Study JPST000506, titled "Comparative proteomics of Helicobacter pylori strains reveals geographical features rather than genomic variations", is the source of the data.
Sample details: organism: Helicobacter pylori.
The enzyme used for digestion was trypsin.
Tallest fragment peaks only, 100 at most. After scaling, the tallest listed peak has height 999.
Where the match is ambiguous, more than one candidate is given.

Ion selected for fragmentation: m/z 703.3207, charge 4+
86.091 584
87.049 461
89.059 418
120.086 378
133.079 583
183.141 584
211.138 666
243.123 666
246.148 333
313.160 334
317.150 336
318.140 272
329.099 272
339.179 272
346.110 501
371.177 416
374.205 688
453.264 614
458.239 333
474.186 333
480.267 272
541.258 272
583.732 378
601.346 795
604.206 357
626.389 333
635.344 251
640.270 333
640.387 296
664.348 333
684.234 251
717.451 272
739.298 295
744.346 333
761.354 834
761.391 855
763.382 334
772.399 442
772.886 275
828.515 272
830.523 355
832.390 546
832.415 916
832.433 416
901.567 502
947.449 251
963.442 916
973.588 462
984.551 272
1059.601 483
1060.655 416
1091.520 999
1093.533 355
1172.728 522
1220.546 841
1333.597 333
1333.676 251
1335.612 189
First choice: C(cam)ANEETSLNFTPLLEQMAC(cam)NLQAR
Confidence: fairly high
Modified residues: carbamidomethylation on C1 and carbamidomethylation on C19
Monoisotopic mass: 2809.2833 Da
Mass error: -10.5 ppm
Precursor neutral mass: 2809.254 Da
Residues whose order the peaks leave open: C1-E5, T6-T11, P12-L14, N20-R24
Marked peaks: b3-NH3+ (329.099), internal NEET (474.186), y5+ (601.346), b5+ (604.206), y6-NH3+ (744.346), y6+ (761.391), y13-H2O++ (763.382), y13++ (772.399), y7+ (832.415), y8+ (963.442), y9+ (1091.520), y10+ (1220.546)